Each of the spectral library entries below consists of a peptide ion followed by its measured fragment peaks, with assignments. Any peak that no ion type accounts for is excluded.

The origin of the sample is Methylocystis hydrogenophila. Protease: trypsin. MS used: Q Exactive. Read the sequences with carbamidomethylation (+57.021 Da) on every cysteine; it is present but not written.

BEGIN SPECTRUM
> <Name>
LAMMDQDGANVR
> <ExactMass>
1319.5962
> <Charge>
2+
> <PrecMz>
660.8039
m/z	INTENSITY	assignment
101.07	35	imm Q
104.05	705	imm M
157.13	381	a2
158.09	23	y1-NH3
175.09	95	internal-AM-CO
175.12	224	y1
185.13	648	b2
203.08	93	internal-AM
216.10	31	internal-DQ-CO
235.09	203	internal-MM-CO
244.09	43	internal-DQ
247.07	36	internal-MD
263.09	137	internal-MM
274.19	77	y2
316.17	360	b3
334.12	14	internal-AMM
359.12	12	internal-DQD
375.13	36	internal-MDQ
378.12	121	internal-MMD
380.19	22	y7^2+
388.23	86	y3
449.15	34	internal-AMMD
459.27	61	y4
490.16	29	internal-MDQD
494.71	31	y9-NH3^2+
503.22	70	y9^2+
516.29	555	y5
559.74	12	y10-H2O^2+
560.24	24	y10-NH3^2+
562.24	31	b5
568.74	67	y10^2+
604.26	24	y11^2+
614.29	13	y6-NH3
631.32	391	y6
741.36	23	y7-H2O
742.35	129	y7-NH3
759.37	491	y7
856.39	34	y8-H2O
857.38	90	y8-NH3
874.40	999	y8
987.43	33	y9-H2O
988.41	43	y9-NH3
1005.44	702	y9
1136.48	382	y10
1207.52	125	y11
END SPECTRUM
Conf.: very strong, 99%

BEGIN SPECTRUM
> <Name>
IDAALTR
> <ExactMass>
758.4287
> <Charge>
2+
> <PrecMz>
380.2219
m/z	INTENSITY	assignment
74.06	11	imm T
86.10	999	imm L/I
88.04	24	imm D
157.13	100	internal-AL-CO
159.08	13	internal-DA-CO
175.12	69	y1
185.13	45	internal-AL
187.07	15	internal-DA
201.12	102	a2
229.12	104	b2
259.14	24	y2-NH3
276.17	15	y2
300.16	23	b3
372.23	14	y3-NH3
389.25	32	y3
460.29	61	y4
531.32	198	y5
646.35	199	y6
END SPECTRUM
Conf.: very strong, 99%

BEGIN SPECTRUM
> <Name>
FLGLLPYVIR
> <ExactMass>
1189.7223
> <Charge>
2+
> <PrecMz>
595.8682
m/z	INTENSITY	assignment
86.10	461	imm L/I
120.08	776	imm F
136.08	19	imm Y
143.12	34	internal-LG-CO
171.11	38	internal-LG
175.12	85	y1
185.17	41	internal-VI-CO
213.16	23	internal-VI
233.16	745	a2
261.12	25	internal-PY
261.16	268	b2
284.20	144	internal-LGL
288.20	22	y2
318.18	360	b3
324.20	47	y5^2+
360.19	36	internal-PYV
397.28	20	internal-LGLL
403.27	188	a4
431.27	116	b4
473.28	21	internal-LPYV
550.34	20	y4
630.36	39	y5-NH3
647.39	945	y5
760.47	329	y6
873.56	84	y7
930.58	999	y8
1043.66	65	y9
END SPECTRUM
Conf.: very strong, 99%

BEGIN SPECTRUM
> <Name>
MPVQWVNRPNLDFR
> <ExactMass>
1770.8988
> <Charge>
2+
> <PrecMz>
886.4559
m/z	INTENSITY	assignment
175.12	94	y1
201.11	10	a2
305.16	26	y2-NH3
322.19	999	y2
325.19	26	internal-PVQ
328.17	37	b3
456.23	27	b4
722.87	18	y11^2+
741.37	10	b6
761.40	47	y6
820.93	17	y13^2+
877.45	60	p-H2O^2+
877.95	142	p-NH3^2+
1011.52	28	b8
1014.50	36	y8-NH3
1113.59	32	y9-NH3
1299.66	33	y10-NH3
1427.70	26	y11-NH3
1433.70	17	b12-NH3
1450.73	618	b12
END SPECTRUM
Conf.: very strong, 99%

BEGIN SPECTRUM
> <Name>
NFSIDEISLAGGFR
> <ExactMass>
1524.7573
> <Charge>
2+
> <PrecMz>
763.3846
m/z	INTENSITY	assignment
120.08	632	imm F
157.13	52	internal-LA-CO
173.13	107	internal-SI-CO
175.12	197	y1
177.10	136	internal-GF-CO
185.13	29	internal-LA
201.12	143	internal-SI
205.10	91	internal-GF
215.14	56	internal-EI-CO
217.10	151	internal-FS-H2O
229.12	31	internal-ID
234.12	992	a2
235.11	51	internal-FS
243.13	29	internal-EI
245.10	105	b2-NH3
262.12	714	b2
299.17	31	internal-LAGG
331.14	551	b3-H2O
349.15	205	b3
358.16	77	internal-IDE
379.21	30	y3
418.22	68	y4-H2O
436.23	252	y4
444.22	91	b4-H2O
445.20	63	internal-SIDE
507.27	270	y5
620.35	176	y6
707.38	761	y7
820.47	307	y8
931.50	74	y9-H2O
949.51	374	y9
1064.54	999	y10
1177.62	435	y11
1246.65	58	y12-H2O
1264.65	873	y12
END SPECTRUM
Conf.: very strong, 99%